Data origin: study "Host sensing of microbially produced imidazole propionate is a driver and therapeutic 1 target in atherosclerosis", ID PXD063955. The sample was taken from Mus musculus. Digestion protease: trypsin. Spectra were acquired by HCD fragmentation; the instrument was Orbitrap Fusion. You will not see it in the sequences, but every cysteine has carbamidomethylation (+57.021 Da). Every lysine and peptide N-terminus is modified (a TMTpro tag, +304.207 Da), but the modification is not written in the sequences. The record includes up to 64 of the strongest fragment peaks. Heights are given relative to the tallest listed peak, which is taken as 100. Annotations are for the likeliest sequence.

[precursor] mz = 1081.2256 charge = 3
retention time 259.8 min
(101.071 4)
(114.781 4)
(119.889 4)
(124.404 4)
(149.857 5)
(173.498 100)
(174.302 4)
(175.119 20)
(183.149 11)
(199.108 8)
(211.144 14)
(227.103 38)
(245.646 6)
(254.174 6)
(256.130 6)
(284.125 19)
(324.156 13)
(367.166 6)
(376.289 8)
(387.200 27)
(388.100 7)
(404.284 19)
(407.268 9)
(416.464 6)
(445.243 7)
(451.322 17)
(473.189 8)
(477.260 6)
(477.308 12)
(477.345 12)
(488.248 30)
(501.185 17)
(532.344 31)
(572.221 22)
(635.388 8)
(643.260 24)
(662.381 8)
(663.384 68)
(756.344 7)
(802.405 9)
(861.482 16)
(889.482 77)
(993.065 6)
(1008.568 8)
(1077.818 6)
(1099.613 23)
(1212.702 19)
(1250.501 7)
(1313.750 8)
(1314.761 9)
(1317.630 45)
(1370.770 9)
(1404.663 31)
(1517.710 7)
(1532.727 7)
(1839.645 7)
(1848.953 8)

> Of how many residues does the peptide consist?
27 amino acid residues.

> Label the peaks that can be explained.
{"y1+": 175.119, "y3+": 387.200, "y4+": 488.248, "y7+": 802.405, "y12+": 1317.630, "y13+": 1404.663, "y14+": 1532.727, "b1+": 404.284, "b2+": 532.344, "b3+": 663.384, "b5+": 889.482, "b7+": 1099.613, "b8+": 1212.702, "b9+": 1313.750, "b10+": 1370.770, "a1+": 376.289, "a3+": 635.388, "a5+": 861.482, "internal PL-CO": 183.149, "internal PT": 199.108, "internal PL": 211.144, "internal PE": 227.103, "internal TGP": 256.130, "internal GPE": 284.125, "internal PEP": 324.156, "imm Q": 101.071, "b9+ isotope": 1314.761}

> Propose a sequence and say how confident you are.
* VQMPEPLLTGPEIQSPTSTEQSVTPDR - confident